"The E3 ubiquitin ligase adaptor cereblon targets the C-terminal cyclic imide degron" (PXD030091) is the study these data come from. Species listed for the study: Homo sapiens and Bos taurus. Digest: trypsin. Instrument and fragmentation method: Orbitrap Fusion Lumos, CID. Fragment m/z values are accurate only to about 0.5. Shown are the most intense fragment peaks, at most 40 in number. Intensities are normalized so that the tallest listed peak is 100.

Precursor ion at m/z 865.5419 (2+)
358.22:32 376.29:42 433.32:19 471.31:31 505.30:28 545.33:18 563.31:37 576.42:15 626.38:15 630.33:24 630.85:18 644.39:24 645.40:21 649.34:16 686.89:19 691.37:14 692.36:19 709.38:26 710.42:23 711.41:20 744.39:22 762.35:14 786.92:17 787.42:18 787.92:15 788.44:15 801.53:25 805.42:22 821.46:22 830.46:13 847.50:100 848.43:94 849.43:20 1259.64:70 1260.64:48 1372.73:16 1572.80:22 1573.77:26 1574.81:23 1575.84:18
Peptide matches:
1. (tmt)-QLPGVK(tmt)SEGK(tmt), 99%
PTMs: a TMT 6/10/11-plex tag on the N-terminus, a TMT 6/10/11-plex tag on K6 and a TMT 6/10/11-plex tag on K10 | Calculated mass: 1729.0707 Da | Error: -0.8 ppm | Bonds covered: 5 of 9 | Protein: Poly [ADP-ribose] polymerase 1 (PARP1, P09874) | Location: 198-207 | Residues whose order the peaks leave open: P3-K6, S7-E8
Annotation: 358.22 (b1+), 376.29 (y1+), 433.32 (y2+), 471.31 (b2+), 545.33 (y3-NH3+), 630.33 (y8++), 649.34 (y4+), 686.89 (y9++), 1259.64 (y8+), 1260.64 (y8+ isotope), 1372.73 (y9+)